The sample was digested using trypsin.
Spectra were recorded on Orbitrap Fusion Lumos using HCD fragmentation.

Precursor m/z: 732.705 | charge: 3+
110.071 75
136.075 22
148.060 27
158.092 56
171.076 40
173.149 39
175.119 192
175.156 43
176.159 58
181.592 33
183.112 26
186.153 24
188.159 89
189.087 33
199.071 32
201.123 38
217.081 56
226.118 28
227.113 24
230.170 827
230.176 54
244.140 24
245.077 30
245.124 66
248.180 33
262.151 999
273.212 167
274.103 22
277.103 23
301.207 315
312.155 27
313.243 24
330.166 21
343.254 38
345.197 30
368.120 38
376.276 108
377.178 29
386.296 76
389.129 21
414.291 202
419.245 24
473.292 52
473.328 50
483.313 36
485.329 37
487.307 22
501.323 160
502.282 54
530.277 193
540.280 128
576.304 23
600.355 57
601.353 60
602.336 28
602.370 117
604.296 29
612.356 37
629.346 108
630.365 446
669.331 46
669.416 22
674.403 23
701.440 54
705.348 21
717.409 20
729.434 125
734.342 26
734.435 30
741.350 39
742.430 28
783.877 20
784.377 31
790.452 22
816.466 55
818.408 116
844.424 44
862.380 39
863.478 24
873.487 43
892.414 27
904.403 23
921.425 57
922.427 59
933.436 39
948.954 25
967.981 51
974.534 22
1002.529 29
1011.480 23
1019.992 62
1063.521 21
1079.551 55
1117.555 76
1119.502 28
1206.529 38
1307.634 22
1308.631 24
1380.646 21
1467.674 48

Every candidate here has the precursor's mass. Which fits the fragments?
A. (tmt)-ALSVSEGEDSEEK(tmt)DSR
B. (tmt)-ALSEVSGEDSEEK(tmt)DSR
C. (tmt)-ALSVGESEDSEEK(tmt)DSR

Candidate B: (tmt)-ALSEVSGEDSEEK(tmt)DSR.

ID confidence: very high, 99%
Labelled peaks: 262.151 [y2] | 230.170 [tag ion] | 630.365 [b4] | 301.207 [b1] | 414.291 [b2] | 175.119 [y1] | 273.212 [a1] | 501.323 [b3] | 540.280 [y7^2] | 729.434 [b5] | 602.370 [a4] | 1117.555 [b9] | 386.296 [a2] | 245.124 [y2-17] | 158.092 [y1-17] | 217.081 [SE internal] | 1079.551 [y7] | 816.466 [b6] | 701.440 [a5] | 473.292 [K(tmt)D internal] | 967.981 [b14^2] | 473.328 [a3] | 1467.674 [y11] | 873.487 [b7] | 201.123 [LS internal] | 612.356 [b4-18] | 483.313 [b3-18] | 189.087 [SE-28 internal] | 199.071 [SE-18 internal] | 784.377 [y12^2 M+1] | 734.435 [y4] | 245.077 [ED internal] | 1002.529 [b8] | 377.178 [y3] | 602.336 [EK(tmt)D internal] | 312.155 [LSE-18 internal] | 183.112 [LS-18 internal] | 734.342 [y11^2] | 863.478 [y5] | 244.140 [y2-18] | 274.103 [SGE internal] | 487.307 [EK(tmt) internal] | 974.534 [a8] | 1380.646 [y10] | 330.166 [LSE internal] | 389.129 [SGED internal] | 783.877 [y12^2] | 717.409 [y4-17]